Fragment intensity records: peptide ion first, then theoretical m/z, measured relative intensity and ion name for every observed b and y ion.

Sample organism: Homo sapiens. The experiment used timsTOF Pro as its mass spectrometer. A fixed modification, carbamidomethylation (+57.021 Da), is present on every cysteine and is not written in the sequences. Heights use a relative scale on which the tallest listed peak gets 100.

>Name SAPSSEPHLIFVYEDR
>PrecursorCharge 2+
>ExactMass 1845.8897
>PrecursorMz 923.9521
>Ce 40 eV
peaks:
559.236, 100 b6+
582.252, 62 y4+
681.320, 79 y5+
828.389, 57 y6+
906.432, 47 b9+
941.473, 49 y7+
1288.668, 81 y10+
1672.785, 19 b15+
END

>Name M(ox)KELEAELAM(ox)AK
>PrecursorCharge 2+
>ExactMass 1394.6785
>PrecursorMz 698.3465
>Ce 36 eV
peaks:
218.150, 29 y2+
276.138, 64 b2+
365.185, 40 y3+
405.180, 32 b3+
436.222, 9 y4+
518.264, 19 b4+
549.307, 51 y5+
647.307, 78 b5+
678.349, 19 y6+
749.386, 100 y7+
847.387, 40 b7+
878.429, 50 y8+
991.513, 19 y9+
1031.508, 54 b9+
1120.555, 37 y10+
END

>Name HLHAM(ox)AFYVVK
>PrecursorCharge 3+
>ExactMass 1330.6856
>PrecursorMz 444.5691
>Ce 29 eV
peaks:
246.181, 82 y2+
251.150, 48 b2+
303.644, 100 b5++
339.163, 33 b6++
345.250, 35 y3+
388.209, 61 b3+
459.246, 30 b4+
508.313, 26 y4+
606.282, 32 b5+
655.381, 51 y5+
677.319, 8 b6+
824.387, 17 b7+
END

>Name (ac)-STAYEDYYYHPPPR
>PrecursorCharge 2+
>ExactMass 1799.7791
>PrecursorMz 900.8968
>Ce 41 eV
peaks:
369.224, 25 y3+
465.198, 96 b4+
466.277, 100 y4+
603.336, 85 y5+
709.268, 59 b6+
766.399, 11 y6+
872.331, 29 b7+
929.463, 65 y7+
1035.394, 24 b8+
1092.526, 13 y8+
1198.458, 22 b9+
1207.553, 83 y9+
1336.596, 41 y10+
1499.659, 10 y11+
END

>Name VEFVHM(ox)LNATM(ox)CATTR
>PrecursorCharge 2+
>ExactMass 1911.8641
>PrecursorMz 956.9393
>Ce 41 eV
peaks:
276.167, 100 y2+
376.187, 70 b3+
377.214, 14 y3+
448.251, 60 y4+
612.314, 63 b5+
856.365, 86 y7+
872.433, 74 b7+
927.402, 66 y8+
1154.529, 53 y10+
1301.565, 29 y11+
END

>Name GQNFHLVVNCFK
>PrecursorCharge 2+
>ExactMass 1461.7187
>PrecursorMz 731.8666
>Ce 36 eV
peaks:
294.181, 65 y2+
300.130, 100 b3+
447.199, 22 b4+
454.212, 58 y3+
568.255, 78 y4+
584.258, 69 b5+
667.323, 78 y5+
697.342, 61 b6+
766.392, 51 y6+
796.410, 26 b7+
879.476, 38 y7+
895.478, 91 b8+
1009.521, 32 b9+
1016.535, 6 y8+
1163.603, 32 y9+
1169.552, 6 b10+
1277.646, 16 y10+
1316.620, 8 b11+
END

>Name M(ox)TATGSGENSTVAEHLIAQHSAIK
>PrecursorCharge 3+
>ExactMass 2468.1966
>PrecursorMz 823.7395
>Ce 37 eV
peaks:
249.090, 93 b2+
260.197, 50 y2+
320.127, 73 b3+
331.234, 76 y3+
421.175, 100 b4+
478.197, 21 b5+
555.325, 22 y5+
559.327, 38 y10++
622.250, 8 b7+
683.383, 56 y6+
708.902, 30 y13++
751.293, 33 b8+
754.421, 62 y7+
802.941, 18 y15++
859.963, 43 y16++
867.505, 37 y8+
924.484, 39 y17++
952.368, 39 b10+
952.995, 28 y18++
980.589, 61 y9+
996.511, 27 y19++
1025.022, 27 y20++
1075.545, 50 y21++
1111.064, 79 y22++
1117.648, 32 y10+
1161.588, 38 y23++
END